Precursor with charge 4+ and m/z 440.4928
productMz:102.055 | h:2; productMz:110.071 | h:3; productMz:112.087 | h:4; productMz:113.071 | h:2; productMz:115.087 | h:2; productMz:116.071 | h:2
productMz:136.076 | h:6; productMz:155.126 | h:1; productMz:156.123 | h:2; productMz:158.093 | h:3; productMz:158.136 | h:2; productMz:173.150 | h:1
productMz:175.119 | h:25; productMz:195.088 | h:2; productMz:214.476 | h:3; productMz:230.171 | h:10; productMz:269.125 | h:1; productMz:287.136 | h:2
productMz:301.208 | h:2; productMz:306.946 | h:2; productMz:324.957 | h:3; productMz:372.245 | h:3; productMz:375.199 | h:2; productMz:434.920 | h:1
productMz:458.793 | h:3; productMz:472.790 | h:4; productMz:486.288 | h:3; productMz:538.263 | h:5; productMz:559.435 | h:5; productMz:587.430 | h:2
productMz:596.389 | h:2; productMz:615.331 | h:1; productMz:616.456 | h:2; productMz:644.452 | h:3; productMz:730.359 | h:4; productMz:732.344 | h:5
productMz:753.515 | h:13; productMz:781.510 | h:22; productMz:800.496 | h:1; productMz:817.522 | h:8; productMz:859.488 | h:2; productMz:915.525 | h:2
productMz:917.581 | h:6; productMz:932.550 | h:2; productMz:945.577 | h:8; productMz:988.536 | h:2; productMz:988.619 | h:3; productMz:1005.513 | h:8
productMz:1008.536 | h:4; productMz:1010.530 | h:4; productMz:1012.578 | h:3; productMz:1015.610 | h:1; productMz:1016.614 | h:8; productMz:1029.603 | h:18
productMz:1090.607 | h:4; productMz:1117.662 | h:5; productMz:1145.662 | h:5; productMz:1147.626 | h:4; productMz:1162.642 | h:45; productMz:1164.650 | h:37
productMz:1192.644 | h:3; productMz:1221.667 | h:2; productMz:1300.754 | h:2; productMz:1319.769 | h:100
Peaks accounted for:
m/z 175.119: y_1
m/z 817.522: y_4
m/z 932.550: y_5
m/z 1029.603: y_6
m/z 301.208: b_1
m/z 372.245: b_2
m/z 486.288: b_3
m/z 615.331: b_4
m/z 730.359: b_5
m/z 158.093: y_1-NH3
m/z 800.496: y_4-NH3
m/z 915.525: y_5-NH3
m/z 1012.578: y_6-NH3
m/z 102.055: immonium E
m/z 112.087: immonium R-NH3
m/z 230.171: tag ion
Peptide call: (+229.16)-AANEDPDEK(+229.16)RR
Estimated confidence: 99%
Alternatives: none
Modifications: a TMT 6/10/11-plex tag on the N-terminus and a TMT 6/10/11-plex tag on K9
Explained intensity: 20%
Bonds covered: 8 of 10
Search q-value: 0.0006
Taxon: Homo sapiens
Order not fixed by the main ion series: E8-R10

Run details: This sample is of Homo sapiens origin. Conditions of this sample: strain: iPSC line with NKX2-1 GFP and SFTPC tdTomato reporters; material: iPSC-derived alveolar epithelial type 2 cells; genotype: doxycycline-inducible KRAS G12D in AAVS1; extract: whole proteome; tmt mix: doxycycline vs vehicle. The peptides come from proteins digested with trypsin. The instrument was Q Exactive HF-X. Processing: isotope clusters collapsed and converted to charge 1; other peaks left as measured.